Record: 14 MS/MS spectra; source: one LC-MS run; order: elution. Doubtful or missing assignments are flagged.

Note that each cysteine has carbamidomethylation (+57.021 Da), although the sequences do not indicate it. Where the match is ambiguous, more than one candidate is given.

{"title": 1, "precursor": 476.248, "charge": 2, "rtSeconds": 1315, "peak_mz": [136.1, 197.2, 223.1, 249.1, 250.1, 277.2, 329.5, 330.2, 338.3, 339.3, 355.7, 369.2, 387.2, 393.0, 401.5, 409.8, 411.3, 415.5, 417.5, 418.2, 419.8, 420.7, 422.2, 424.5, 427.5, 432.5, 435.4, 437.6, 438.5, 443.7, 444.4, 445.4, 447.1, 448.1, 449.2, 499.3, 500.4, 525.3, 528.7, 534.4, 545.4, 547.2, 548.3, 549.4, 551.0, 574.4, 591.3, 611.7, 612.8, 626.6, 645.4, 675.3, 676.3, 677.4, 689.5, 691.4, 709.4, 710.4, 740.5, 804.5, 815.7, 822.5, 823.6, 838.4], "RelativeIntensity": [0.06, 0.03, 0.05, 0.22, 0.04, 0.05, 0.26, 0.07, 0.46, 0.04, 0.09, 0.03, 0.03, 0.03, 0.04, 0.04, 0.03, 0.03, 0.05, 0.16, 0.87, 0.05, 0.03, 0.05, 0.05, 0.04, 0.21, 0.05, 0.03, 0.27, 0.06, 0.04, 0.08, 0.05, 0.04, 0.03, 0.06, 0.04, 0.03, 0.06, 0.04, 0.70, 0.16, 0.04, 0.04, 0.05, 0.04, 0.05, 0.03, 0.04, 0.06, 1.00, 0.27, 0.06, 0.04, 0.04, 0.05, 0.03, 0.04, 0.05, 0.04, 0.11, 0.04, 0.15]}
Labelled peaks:
- y3, 418.2
- y4, 547.2
- y5, 675.3
- y5++, 338.3
- y6, 838.4
- y6++, 419.8
- b2, 277.2
- b4, 534.4
- b3-H2O, 387.2
- a2, 249.1
- imm Y, 136.1
- y4 M+1, 548.3
- y5 M+1, 676.3
What it could be:
- IYKENER (0.95)
Mods: none | Backbone bonds with an ion: 4 of 6 | Source protein: Complement factor H (CFH, P08603) | Protein positions: 226-232

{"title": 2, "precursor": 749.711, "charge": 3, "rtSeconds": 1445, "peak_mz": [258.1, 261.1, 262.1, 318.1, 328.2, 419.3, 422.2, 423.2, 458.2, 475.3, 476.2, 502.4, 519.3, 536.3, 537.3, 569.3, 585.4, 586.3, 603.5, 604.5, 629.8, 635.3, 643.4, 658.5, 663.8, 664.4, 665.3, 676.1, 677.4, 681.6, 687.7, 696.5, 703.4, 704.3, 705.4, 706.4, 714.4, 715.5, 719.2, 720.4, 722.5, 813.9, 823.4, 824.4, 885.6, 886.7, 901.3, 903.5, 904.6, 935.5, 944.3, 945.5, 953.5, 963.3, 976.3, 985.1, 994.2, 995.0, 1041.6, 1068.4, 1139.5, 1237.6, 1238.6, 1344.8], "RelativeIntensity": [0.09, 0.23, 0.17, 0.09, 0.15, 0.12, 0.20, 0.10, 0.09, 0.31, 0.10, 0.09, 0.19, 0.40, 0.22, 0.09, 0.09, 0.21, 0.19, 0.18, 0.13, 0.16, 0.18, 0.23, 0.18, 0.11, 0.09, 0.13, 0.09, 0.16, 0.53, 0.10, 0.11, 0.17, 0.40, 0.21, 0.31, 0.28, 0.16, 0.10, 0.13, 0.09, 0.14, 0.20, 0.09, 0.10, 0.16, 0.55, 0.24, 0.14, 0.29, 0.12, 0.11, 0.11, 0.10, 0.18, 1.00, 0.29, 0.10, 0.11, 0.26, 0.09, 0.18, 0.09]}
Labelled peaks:
- y2, 261.1
- y6, 719.2
- y8, 903.5
- y18++, 944.3
- y20+++, 687.7
- b5, 458.2
- b11, 1041.6
- b14, 1344.8
- b20++, 994.2
- b20-H2O++, 985.1
- y8 M+1, 904.6
What it could be:
- ADSSPVKAGVETTTPSKQSN[Deamidated]NK (0.25)
- none of these (0.75)

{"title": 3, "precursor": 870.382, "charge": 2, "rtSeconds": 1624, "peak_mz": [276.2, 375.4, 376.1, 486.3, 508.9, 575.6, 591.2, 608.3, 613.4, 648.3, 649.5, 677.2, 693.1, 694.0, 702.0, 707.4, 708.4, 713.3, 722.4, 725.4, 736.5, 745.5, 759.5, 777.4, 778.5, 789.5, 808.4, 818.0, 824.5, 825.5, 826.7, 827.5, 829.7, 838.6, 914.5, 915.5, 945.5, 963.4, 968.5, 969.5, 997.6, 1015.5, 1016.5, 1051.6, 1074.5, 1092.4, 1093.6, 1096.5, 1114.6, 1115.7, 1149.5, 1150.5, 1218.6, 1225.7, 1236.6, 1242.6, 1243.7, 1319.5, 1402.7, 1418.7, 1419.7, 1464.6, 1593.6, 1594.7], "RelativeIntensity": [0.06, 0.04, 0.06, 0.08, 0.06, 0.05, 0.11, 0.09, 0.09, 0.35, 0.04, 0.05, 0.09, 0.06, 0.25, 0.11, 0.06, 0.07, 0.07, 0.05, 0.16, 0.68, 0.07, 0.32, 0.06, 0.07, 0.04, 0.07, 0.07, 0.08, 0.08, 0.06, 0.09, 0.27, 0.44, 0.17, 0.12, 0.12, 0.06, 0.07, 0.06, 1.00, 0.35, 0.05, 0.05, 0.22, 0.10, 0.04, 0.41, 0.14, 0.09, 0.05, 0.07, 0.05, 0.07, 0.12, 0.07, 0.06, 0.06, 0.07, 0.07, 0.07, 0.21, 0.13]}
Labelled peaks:
- y2, 276.2
- y3, 375.4
- y5, 591.2
- y6, 648.3
- y7, 777.4
- y8, 914.5
- y9, 1015.5
- y10, 1114.6
- y11, 1242.6
- y12, 1402.7
- y12++, 702.0
- y13++, 745.5
- b6, 725.4
- b8, 963.4
- b9, 1092.4
- b10, 1149.5
- b11, 1236.6
- b13, 1464.6
- b14, 1593.6
- y4-H2O, 486.3
- y7-H2O, 759.5
- y9-H2O, 997.6
- y10-H2O, 1096.5
- y11-NH3, 1225.7
- y12-H2O++, 693.1
- y13-H2O++, 736.5
- b5-H2O, 608.3
- b6-H2O, 707.4
- b7-H2O, 808.4
- b8-H2O, 945.5
- b9-H2O, 1074.5
- b11-H2O, 1218.6
- y6 M+1, 649.5
- b6-H2O M+1, 708.4
- y7 M+1, 778.5
- y8 M+1, 915.5
- y9 M+1, 1016.5
- b9 M+1, 1093.6
- y10 M+1, 1115.7
- b10 M+1, 1150.5
- y11 M+1, 1243.7
- b14 M+1, 1594.7
What it could be:
- SYSCQVTHEGST[Formyl]VEK (0.75)
- SYSCQVTHEGS[Formyl]TVEK (0.10)
Localization is not certain.

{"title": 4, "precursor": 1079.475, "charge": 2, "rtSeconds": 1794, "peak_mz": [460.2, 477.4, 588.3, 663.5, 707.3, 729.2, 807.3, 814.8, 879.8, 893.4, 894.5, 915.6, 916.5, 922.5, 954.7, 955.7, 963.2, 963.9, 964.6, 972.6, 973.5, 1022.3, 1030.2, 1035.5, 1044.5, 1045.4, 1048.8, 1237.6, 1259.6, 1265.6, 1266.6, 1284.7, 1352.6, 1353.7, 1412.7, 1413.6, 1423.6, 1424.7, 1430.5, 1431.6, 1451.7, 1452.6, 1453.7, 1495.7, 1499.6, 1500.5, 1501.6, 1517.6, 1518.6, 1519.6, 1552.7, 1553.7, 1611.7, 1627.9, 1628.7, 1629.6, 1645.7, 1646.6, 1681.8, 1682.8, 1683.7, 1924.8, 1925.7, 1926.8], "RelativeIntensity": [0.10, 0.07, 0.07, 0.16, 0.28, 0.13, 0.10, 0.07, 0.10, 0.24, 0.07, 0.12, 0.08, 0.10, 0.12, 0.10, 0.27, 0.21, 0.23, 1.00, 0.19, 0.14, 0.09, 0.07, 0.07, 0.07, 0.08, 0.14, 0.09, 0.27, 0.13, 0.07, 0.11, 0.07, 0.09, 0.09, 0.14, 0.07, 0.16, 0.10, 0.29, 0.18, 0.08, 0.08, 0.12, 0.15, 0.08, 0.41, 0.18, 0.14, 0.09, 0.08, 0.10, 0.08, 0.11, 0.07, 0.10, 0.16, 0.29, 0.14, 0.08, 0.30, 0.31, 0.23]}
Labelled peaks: -
What it could be: no reliable match

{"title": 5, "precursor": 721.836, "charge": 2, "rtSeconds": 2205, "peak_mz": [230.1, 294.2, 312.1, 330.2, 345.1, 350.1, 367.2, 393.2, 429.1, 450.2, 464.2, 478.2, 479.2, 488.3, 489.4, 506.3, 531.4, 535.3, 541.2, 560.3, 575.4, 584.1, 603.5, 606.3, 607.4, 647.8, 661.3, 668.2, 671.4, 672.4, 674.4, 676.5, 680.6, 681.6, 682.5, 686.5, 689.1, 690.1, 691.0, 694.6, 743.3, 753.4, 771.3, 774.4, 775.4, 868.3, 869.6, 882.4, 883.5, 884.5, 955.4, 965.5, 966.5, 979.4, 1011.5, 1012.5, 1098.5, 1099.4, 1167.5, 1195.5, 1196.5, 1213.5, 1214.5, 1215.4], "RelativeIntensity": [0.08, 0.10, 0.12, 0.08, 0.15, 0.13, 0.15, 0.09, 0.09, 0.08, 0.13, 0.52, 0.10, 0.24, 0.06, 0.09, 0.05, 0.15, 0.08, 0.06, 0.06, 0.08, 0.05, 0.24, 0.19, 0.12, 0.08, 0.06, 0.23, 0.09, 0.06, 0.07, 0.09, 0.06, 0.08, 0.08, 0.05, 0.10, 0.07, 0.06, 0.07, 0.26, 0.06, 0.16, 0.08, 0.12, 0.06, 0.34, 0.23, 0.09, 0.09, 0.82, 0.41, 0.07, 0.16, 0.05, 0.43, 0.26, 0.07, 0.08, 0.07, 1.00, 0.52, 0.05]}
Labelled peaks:
- y3, 393.2
- y4, 464.2
- y5, 535.3
- y6, 606.3
- y7, 753.4
- y8, 882.4
- y9, 1011.5
- y9++, 506.3
- y10, 1098.5
- y11, 1213.5
- y12++, 671.4
- b2, 230.1
- b3, 345.1
- b9, 979.4
- y11-H2O, 1195.5
- y8 M+1, 883.5
- y9 M+1, 1012.5
- y10 M+1, 1099.4
- y11 M+1, 1214.5
What it could be:
- TKN[Deamidated]SEEFAAAMSR (0.98)
Mods: deamidation on N3 | Backbone bonds with an ion: 10 of 12 | Source protein: Apolipoprotein B-100 (APOB, P04114) | Protein positions: 116-128

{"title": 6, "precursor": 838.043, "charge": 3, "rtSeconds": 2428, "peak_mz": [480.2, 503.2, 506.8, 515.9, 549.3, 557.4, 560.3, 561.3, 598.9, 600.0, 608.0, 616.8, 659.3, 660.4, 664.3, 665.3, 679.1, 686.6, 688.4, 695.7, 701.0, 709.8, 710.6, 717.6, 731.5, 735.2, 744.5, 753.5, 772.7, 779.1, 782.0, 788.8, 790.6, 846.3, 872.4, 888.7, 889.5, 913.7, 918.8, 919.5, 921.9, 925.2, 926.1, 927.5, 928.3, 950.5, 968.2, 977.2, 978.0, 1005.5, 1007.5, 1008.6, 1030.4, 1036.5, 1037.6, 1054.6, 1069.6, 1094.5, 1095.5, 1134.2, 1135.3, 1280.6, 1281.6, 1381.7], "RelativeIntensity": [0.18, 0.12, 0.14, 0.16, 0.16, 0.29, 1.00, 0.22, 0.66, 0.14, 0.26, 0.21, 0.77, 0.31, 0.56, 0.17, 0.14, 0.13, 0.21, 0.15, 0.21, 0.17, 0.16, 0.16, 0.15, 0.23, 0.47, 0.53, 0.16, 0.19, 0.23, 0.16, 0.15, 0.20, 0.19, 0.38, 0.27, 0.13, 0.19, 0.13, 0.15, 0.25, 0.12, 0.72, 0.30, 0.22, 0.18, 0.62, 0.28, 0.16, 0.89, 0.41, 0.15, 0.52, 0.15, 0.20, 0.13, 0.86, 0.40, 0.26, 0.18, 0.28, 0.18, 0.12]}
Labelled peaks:
- y5, 503.2
- y6, 560.3
- y7, 659.3
- y9, 950.5
- y10, 1007.5
- y11, 1094.5
- y12, 1280.6
- y13, 1381.7
- y18++, 925.2
- b4, 549.3
- b5, 664.3
- b6, 735.2
- b7, 872.4
- b8++, 480.2
- b9, 1030.4
- b11++, 616.8
- b12++, 709.8
- b13++, 753.5
- b14++, 782.0
- b16++, 927.5
- b17++, 977.2
- b18++, 1005.5
- b20++, 1069.6
- b21++, 1134.2
- b11-H2O++, 608.0
- b13-H2O++, 744.5
- y6 M+1, 561.3
- y7 M+1, 660.4
- b5 M+1, 665.3
- y10 M+1, 1008.6
- y11 M+1, 1095.5
- y12 M+1, 1281.6
What it could be:
- NN[Deamidated]YRN[Deamidated]AHSATTWSGQYVGGAEAR (0.55)
- N[Deamidated]NYRN[Deamidated]AHSATTWSGQYVGGAEAR (0.25)
- N[Deamidated]N[Deamidated]YRNAHSATTWSGQYVGGAEAR (0.10)
Localization is not certain.
Source protein: Streptavidin (P22629) | Protein positions: 105-127

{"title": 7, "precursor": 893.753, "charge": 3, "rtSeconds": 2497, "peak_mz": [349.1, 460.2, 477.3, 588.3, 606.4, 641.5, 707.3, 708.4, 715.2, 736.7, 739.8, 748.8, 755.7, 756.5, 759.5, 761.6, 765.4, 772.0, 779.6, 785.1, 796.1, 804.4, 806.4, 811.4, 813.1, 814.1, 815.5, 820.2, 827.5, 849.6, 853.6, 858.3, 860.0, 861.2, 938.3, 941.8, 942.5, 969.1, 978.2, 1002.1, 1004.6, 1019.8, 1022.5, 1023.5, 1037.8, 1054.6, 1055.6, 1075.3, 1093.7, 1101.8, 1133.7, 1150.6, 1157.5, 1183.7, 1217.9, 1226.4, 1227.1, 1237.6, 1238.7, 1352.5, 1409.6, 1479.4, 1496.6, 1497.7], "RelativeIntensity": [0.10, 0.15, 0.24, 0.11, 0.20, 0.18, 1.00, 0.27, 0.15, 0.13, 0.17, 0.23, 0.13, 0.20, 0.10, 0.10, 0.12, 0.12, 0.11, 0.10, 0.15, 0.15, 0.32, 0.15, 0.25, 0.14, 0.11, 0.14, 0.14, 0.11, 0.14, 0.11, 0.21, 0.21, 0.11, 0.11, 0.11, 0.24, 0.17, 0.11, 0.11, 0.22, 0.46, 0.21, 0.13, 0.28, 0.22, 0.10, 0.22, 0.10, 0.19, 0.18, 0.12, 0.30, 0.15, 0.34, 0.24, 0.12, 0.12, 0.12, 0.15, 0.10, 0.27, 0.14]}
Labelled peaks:
- y3, 349.1
- y4, 477.3
- y5, 606.4
- y6, 707.3
- y7, 806.4
- y9, 1022.5
- y10, 1150.6
- y11, 1237.6
- y12, 1352.5
- y13, 1409.6
- y14, 1496.6
- y14++, 748.8
- y15++, 813.1
- y21++, 1133.7
- y22++, 1226.4
- b5, 641.5
- b6, 756.5
- b8, 942.5
- b10, 1183.7
- b14++, 765.4
- b19++, 1037.8
- y4-NH3, 460.2
- y5-H2O, 588.3
- b18-H2O++, 978.2
- y6 M+1, 708.4
- y9 M+1, 1023.5
- y14 M+1, 1497.7
What it could be:
- VQWKVDN[Deamidated]ALQSGN[Deamidated]SQESVTEQDSK (0.80)
- VQWKVDNALQ[Deamidated]SGN[Deamidated]SQESVTEQDSK (0.10)
Localization is not certain.

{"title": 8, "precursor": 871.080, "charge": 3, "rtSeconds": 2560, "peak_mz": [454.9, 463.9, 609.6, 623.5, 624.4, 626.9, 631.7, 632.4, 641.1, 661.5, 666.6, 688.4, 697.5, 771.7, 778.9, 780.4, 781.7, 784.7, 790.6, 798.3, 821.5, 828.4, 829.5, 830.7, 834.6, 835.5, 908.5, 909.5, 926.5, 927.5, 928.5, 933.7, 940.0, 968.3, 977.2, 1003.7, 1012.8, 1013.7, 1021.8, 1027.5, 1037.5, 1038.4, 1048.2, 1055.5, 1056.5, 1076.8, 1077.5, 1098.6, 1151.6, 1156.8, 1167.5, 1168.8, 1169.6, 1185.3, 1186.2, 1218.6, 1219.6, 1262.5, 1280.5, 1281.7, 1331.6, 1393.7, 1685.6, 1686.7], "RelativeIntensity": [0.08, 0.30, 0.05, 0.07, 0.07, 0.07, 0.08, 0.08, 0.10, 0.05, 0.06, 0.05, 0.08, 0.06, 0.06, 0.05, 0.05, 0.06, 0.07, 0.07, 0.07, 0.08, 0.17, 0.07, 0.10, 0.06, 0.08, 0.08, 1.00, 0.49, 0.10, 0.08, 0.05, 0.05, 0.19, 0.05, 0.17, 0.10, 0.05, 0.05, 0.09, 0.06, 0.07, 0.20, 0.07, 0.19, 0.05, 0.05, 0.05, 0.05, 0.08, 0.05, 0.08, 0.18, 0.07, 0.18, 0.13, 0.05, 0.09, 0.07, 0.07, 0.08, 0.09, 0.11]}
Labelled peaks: -
What it could be: unassigned

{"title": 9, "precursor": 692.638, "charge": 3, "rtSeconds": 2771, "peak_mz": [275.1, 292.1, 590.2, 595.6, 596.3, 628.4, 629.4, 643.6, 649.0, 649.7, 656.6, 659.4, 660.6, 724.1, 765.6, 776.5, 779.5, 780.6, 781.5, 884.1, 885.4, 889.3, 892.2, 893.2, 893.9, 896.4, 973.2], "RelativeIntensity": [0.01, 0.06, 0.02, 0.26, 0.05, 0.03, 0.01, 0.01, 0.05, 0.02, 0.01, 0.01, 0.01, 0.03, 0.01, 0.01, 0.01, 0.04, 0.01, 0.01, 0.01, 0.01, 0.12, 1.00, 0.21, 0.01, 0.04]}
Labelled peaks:
- y6, 628.4
- y8, 896.4
- y12++, 724.1
- y13++, 780.6
- y15++, 893.2
- y15+++, 595.6
- y16++, 973.2
- y16+++, 649.0
- b2, 292.1
- y6 M+1, 629.4
What it could be:
- MCPQLQ[Deamidated]Q[Deamidated]YEMHGPEGLR (0.70)
- MCPQ[Deamidated]LQQ[Deamidated]YEMHGPEGLR (0.15)
- none of these (0.15)
Localization is not certain.
Source protein: Alpha-2-macroglobulin (A2M, P01023) | Protein positions: 688-704

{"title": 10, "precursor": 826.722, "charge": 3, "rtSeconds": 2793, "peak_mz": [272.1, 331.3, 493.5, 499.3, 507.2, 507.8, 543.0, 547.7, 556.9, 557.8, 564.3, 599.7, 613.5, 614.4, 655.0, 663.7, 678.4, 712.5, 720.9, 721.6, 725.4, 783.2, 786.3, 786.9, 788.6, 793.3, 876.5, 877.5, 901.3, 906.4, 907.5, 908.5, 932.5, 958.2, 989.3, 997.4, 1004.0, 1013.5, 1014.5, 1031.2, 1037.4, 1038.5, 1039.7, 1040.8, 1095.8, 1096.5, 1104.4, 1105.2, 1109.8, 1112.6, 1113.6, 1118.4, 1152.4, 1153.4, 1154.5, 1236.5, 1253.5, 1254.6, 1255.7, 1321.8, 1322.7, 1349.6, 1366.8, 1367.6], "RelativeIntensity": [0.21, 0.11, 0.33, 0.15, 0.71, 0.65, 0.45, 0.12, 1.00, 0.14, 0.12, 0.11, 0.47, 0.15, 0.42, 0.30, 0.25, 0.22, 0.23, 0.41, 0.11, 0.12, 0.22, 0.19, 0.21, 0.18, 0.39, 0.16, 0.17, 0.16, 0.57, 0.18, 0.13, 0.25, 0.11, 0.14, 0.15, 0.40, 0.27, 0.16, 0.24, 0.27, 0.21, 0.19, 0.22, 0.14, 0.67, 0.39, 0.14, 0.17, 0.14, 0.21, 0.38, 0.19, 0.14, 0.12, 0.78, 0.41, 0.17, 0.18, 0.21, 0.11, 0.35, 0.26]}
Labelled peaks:
- y2, 272.1
- y4, 564.3
- y5, 678.4
- y6, 793.3
- y7, 907.5
- y8, 1038.5
- y9, 1152.4
- y10, 1253.5
- y11, 1366.8
- y18++, 1118.4
- y19+++, 788.6
- b7, 876.5
- b8, 1013.5
- b8++, 507.2
- b9, 1112.6
- b9++, 556.9
- b10++, 613.5
- b12++, 720.9
- b15++, 901.3
- b16++, 958.2
- b18++, 1104.4
- b11-H2O++, 655.0
- b7 M+1, 877.5
- y7 M+1, 908.5
- b8 M+1, 1014.5
- b9 M+1, 1113.6
- y9 M+1, 1153.4
- y10 M+1, 1254.6
- y11 M+1, 1367.6
What it could be:
- DQTIRFDHVITNMNN[Deamidated]NYEPR (0.75)
- DQTIRFDHVITN[Deamidated]MNNNYEPR (0.10)
- DQTIRFDHVITNMNNN[Deamidated]YEPR (0.05)
- DQTIRFDHVITNMN[Deamidated]NNYEPR (0.05)
Localization is not certain.
Source protein: Complement C1q subcomponent subunit B (C1QB, P02746) | Protein positions: 137-156

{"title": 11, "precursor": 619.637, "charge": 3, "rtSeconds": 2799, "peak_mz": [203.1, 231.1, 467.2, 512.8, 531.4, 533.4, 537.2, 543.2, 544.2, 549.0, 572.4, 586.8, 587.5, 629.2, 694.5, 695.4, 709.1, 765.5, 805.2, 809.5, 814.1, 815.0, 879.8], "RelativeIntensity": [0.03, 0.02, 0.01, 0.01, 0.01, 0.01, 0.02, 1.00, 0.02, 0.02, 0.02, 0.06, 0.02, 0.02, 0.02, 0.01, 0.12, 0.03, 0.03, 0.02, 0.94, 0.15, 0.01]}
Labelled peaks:
- y10++, 572.4
- y11++, 629.2
- y12++, 709.1
- y13++, 765.5
- y14++, 814.1
- y14+++, 543.2
- y15+++, 586.8
- a2, 203.1
What it could be:
- VMPICLPSKDYAEVGR with a sodium ion in place of a proton (+21.982 Da); the site is not settled (0.90)
Source protein: Haptoglobin (HP, P00738) | Protein positions: 262-277

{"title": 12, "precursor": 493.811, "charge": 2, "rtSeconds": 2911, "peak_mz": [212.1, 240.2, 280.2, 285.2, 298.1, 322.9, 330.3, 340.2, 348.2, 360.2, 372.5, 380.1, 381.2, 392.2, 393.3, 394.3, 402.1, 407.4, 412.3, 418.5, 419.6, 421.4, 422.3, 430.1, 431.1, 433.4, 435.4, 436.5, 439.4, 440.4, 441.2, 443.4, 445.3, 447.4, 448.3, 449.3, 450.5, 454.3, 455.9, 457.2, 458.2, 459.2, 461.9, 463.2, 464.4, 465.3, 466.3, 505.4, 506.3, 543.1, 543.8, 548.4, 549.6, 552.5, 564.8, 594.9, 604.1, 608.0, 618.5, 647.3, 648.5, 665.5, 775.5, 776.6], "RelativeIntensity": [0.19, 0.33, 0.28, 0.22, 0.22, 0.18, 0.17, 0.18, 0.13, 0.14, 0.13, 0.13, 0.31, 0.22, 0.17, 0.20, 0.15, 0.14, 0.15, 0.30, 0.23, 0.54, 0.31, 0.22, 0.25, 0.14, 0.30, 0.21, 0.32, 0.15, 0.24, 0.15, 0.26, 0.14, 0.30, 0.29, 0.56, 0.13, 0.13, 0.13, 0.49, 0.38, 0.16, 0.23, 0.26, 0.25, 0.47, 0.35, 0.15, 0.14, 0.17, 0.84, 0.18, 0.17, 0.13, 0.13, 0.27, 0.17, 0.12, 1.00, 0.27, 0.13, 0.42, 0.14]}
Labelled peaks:
- y3, 435.4
- y4, 548.4
- y5, 647.3
- y6, 775.5
- b2, 212.1
- b3, 340.2
- b4, 439.4
- b5, 552.5
- y4 M+1, 549.6
- y5 M+1, 648.5
- y6 M+1, 776.6
What it could be:
- PNKVIFIR (0.98)
Mods: none | Backbone bonds with an ion: 4 of 7 | Source protein: Alpha-2-macroglobulin (A2M, P01023) | Protein positions: 380-387

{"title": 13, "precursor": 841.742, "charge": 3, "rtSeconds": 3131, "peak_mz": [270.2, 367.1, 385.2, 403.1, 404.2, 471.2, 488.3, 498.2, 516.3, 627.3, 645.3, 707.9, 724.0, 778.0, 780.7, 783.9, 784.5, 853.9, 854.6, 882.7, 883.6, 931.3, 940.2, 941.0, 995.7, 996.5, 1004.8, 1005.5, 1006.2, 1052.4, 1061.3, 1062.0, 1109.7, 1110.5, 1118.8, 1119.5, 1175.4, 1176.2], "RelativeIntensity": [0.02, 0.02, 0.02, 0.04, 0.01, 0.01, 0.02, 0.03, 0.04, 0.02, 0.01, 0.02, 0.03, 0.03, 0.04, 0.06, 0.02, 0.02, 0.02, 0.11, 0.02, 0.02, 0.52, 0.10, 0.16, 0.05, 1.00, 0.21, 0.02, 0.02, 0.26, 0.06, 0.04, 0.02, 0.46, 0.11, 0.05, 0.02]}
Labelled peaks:
- y12++, 724.0
- y13++, 780.7
- y14++, 853.9
- y15++, 882.7
- y16++, 940.2
- y17++, 1004.8
- y18++, 1061.3
- y18+++, 707.9
- y19++, 1118.8
- y20++, 1175.4
- y20+++, 783.9
- b4, 403.1
- b5, 516.3
- b6, 645.3
- y19-H2O++, 1109.7
- b4-H2O, 385.2
- b5-H2O, 498.2
- a5, 488.3
- y17-H2O++ or b18-NH3++, 995.7
What it could be:
- SSIDIEN[Deamidated]GFISESQYTYALKEK (0.80)
- none of these (0.20)

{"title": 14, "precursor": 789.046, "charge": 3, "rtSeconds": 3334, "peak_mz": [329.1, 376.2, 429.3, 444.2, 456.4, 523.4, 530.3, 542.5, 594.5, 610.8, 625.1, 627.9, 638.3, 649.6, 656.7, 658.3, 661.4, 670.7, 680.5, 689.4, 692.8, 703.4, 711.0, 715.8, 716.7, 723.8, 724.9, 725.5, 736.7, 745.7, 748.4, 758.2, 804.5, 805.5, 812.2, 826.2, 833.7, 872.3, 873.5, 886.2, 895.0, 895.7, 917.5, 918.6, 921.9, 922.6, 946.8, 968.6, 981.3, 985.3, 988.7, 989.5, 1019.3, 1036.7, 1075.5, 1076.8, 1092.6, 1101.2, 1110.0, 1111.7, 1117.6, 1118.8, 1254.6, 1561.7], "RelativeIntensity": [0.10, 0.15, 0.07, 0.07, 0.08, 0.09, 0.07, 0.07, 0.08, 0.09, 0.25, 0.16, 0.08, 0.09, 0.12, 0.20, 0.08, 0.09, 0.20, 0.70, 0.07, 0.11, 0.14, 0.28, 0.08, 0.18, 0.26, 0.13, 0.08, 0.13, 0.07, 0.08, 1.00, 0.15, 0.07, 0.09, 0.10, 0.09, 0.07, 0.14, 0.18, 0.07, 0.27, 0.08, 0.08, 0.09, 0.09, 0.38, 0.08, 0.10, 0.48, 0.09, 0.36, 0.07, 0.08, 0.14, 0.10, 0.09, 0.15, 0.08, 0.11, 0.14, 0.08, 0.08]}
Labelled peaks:
- y3, 376.2
- y4, 523.4
- y7, 804.5
- y8, 917.5
- y9, 988.7
- y10, 1117.6
- y11, 1254.6
- y11++, 627.9
- y12++, 656.7
- y16++, 895.0
- y17++, 968.6
- y18++, 1019.3
- y19++, 1076.8
- b3, 329.1
- b11++, 625.1
- b12++, 689.4
- b13++, 724.9
- b14, 1561.7
- b17++, 921.9
- b20++, 1110.0
- b13-H2O++, 715.8
- b20-H2O++, 1101.2
- y16-H2O++ or b16++, 886.2
- y7 M+1, 805.5
- y8 M+1, 918.6
What it could be:
- [Formyl]-KGDTFSCMVGHEALPLAFTQK (0.35)
- KGDT[Formyl]FSCMVGHEALPLAFTQK (0.20)
- K[Formyl]GDTFSCMVGHEALPLAFTQK (0.05)
- none of these (0.40)
Localization is not certain.

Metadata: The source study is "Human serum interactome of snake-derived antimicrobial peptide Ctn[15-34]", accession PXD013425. Taxon: Homo sapiens. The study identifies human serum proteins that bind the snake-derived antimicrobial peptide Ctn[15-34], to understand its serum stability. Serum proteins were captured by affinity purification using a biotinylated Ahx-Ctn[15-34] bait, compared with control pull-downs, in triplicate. Recorded for this sample: material: serum; extract: affinity purification. The protein sample was treated with trypsin for digestion. Data were collected with CID fragmentation on LTQ Orbitrap Velos. Low-resolution MS/MS; allow 0.5 m/z on fragment masses.